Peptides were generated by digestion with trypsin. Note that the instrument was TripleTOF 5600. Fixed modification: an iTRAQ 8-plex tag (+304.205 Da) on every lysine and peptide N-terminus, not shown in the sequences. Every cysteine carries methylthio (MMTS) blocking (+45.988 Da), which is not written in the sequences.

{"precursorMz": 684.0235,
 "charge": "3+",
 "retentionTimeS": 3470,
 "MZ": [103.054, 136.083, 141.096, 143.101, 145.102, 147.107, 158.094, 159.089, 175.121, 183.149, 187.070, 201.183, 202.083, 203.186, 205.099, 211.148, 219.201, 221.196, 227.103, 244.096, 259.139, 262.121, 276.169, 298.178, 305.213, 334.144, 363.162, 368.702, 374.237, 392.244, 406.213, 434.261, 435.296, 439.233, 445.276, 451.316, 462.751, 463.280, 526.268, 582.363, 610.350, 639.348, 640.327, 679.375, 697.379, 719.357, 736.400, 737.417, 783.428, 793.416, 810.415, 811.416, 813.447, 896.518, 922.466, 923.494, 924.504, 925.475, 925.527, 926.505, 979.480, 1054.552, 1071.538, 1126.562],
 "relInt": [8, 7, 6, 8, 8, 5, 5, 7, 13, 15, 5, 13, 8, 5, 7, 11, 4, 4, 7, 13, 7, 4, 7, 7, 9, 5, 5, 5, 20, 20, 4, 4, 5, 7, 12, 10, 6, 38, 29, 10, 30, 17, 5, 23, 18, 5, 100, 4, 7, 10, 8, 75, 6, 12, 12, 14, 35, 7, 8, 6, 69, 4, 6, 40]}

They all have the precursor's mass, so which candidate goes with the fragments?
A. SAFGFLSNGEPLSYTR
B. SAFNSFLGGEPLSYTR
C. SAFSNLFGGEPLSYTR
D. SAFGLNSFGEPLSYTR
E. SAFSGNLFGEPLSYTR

The answer is C, SAFSNLFGGEPLSYTR. b and y ion matches: 11 for A, 13 for B, 16 for C, 11 for D and 12 for E.

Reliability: 99%
Peak annotations: 158.09 [y1-NH3+], 175.12 [y1+], 187.07 [internal GE], 202.08 [internal SN], 205.10 [internal FG], 227.10 [internal EP], 259.14 [y2-NH3+], 262.12 [internal FGG], 276.17 [y2+], 298.18 [internal PLS], 305.21 [intact tag], 368.70 [y6++], 392.24 [b1+], 439.23 [y3+], 445.28 [b2-H2O+], 463.28 [b2+], 526.27 [y4+], 582.36 [a3+], 610.35 [b3+], 639.35 [y5+], 679.38 [b4-H2O+], 697.38 [b4+], 736.40 [y6+], 783.43 [a5+], 793.42 [b5-H2O+], 811.42 [b5+], 896.52 [a6+], 922.47 [y8+], 924.50 [b6+], 979.48 [y9+], 1054.55 [b7-NH3+], 1126.56 [y10+]